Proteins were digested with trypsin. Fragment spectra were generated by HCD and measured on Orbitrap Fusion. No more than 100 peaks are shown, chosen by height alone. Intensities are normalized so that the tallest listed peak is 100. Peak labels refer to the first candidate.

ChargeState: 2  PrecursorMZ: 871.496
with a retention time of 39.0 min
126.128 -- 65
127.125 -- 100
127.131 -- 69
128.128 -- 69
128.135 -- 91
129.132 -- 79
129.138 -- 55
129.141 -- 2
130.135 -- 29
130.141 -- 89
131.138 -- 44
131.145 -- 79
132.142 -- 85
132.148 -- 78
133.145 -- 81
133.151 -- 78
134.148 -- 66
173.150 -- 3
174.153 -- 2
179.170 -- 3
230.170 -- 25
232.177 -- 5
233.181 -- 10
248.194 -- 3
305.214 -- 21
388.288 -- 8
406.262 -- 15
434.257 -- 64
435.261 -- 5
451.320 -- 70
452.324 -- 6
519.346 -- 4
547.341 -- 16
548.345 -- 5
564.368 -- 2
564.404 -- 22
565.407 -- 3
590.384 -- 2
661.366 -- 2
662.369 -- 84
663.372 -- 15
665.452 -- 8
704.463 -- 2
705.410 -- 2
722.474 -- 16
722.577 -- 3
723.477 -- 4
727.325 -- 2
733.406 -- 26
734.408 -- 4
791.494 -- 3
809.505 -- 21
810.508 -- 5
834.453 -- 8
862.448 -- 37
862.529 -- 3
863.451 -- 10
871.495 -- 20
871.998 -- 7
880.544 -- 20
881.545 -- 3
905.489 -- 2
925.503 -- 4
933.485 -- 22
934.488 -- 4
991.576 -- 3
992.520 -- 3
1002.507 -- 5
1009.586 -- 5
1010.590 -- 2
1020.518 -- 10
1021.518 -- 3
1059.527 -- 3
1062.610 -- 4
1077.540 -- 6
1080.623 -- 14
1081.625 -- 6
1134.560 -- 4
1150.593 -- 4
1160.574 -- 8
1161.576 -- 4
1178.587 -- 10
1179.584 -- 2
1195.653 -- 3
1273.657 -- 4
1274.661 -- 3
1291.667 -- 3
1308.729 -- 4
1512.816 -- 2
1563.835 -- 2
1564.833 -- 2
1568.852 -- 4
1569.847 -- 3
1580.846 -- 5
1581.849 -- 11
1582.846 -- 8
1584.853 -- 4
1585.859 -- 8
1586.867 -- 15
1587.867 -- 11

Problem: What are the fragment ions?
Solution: 451.320 y1+ +K[TMTpro]; 564.404 y2+ +L; 665.452 y3+ +T; 722.474 y4+ +G; 809.505 y5+ +S; 880.544 y6+ +A; 1009.586 y7+ +E; 1080.623 y8+ +A; 1195.653 y9+ +D; 1308.729 y10+ +L; 434.257 b1+ +[TMTpro]-E; 547.341 b2+ +L; 662.369 b3+ +D; 733.406 b4+ +A; 862.448 b5+ +E; 933.485 b6+ +A; 1020.518 b7+ +S; 1077.540 b8+ +G; 1178.587 b9+ +T; 1291.667 b10+ +L; 704.463 y4-H2O+; 791.494 y5-H2O+; 862.529 y6-H2O+; 991.576 y7-H2O+; 1062.610 y8-H2O+; 1002.507 b7-H2O+; 1059.527 b8-H2O+; 1160.574 b9-H2O+; 1273.657 b10-H2O+; 406.262 a1+; 519.346 a2+; 705.410 a4+; 834.453 a5+; 905.489 a6+; 992.520 a7+; 1150.593 a9+; 871.495 precursor++; 305.214 intact tag; 126.128 reporter; 127.125 reporter; 127.131 reporter; 128.128 reporter; 128.135 reporter; 129.132 reporter; 129.138 reporter; 129.141 reporter; 130.135 reporter; 130.141 reporter; 131.138 reporter; 131.145 reporter; 132.142 reporter; 132.148 reporter; 133.145 reporter; 133.151 reporter; 134.148 reporter; 435.261 b1+ M+1; 452.324 y1+ M+1; 548.345 b2+ M+1; 565.407 y2+ M+1; 663.372 b3+ M+1; 723.477 y4+ M+1; 734.408 b4+ M+1; 810.508 y5+ M+1; 863.451 b5+ M+1; 871.998 precursor++ M+1; 881.545 y6+ M+1; 934.488 b6+ M+1; 1010.590 y7+ M+1; 1021.518 b7+ M+1; 1081.625 y8+ M+1; 1161.576 b9-H2O+ M+1; 1179.584 b9+ M+1; 1274.661 b10-H2O+ M+1

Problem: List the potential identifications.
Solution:
  [TMTpro]-ELDAEASGTLK[TMTpro], 99%

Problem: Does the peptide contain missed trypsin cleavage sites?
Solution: No.